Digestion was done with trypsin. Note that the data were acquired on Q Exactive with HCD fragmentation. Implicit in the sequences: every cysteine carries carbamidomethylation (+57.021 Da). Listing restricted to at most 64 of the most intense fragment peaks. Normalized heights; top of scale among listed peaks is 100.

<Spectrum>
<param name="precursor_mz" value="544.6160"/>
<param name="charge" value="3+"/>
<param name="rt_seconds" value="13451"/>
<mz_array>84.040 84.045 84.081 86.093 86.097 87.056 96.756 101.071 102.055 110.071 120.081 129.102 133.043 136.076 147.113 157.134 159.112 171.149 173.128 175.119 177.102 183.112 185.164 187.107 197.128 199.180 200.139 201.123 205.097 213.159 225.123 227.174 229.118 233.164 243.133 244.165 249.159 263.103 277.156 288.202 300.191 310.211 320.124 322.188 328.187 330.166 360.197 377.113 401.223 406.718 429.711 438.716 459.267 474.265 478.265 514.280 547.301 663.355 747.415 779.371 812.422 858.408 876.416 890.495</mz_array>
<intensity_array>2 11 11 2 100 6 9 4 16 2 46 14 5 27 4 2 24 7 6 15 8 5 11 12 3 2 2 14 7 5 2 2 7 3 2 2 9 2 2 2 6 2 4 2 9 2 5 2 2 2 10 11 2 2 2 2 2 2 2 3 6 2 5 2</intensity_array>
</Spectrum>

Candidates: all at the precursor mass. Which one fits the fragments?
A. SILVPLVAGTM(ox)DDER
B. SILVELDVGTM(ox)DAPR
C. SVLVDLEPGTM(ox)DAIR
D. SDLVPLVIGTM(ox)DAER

Best fit: C

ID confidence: 0.99
Assignments: 86.10 is immonium L/I, 159.11 is a(2), 102.06 is immonium E, 175.12 is y(1), 187.11 is b(2), 84.05 is immonium E-H2O, 438.72 is y(8)^2, 429.71 is y(8)-H2O^2, 328.19 is internal-LVD, 300.19 is b(3), 812.42 is y(8)-CH4SO, 876.42 is y(8), 779.37 is y(7), 406.72 is y(8)-CH4SO^2, 858.41 is y(8)-H2O, 288.20 is y(2), 474.27 is y(4), 514.28 is b(5)